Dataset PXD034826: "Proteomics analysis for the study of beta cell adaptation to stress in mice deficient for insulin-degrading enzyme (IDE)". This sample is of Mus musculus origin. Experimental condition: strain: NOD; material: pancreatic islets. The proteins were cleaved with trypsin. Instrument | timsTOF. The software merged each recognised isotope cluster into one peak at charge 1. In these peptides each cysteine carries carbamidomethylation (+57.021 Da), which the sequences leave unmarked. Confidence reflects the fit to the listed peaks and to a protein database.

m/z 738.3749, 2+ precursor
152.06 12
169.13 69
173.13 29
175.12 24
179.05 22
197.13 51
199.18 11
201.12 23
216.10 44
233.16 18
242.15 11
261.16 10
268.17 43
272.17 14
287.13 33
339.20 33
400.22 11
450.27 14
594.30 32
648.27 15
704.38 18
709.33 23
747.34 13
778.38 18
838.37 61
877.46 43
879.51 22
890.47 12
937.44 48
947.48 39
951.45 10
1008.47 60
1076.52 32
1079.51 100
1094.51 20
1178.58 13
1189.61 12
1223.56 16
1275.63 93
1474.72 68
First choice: VTPVAAVQ(deam)DGFTNR
ID confidence: confident, 99%
Close rivals: nothing close
Molecular formula: C64H102N18O22
Monoisotopic mass: 1474.7416 Da
Bonds covered: 9 of 13
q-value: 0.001
Protein match: Secretogranin-3 (Scg3, P47867)
Interpreted peaks:
175.12,y_1
594.30,y_5
709.33,y_6
838.37,y_7
937.44,y_8
1008.47,y_9
1079.51,y_10
1178.58,y_11
1275.63,y_12
201.12,b_2
450.27,b_5-H2O
173.13,a_2
169.13,internal PV-CO
197.13,internal PV
216.10,internal TN
242.15,internal VAA
268.17,internal PVA
339.20,internal PVAA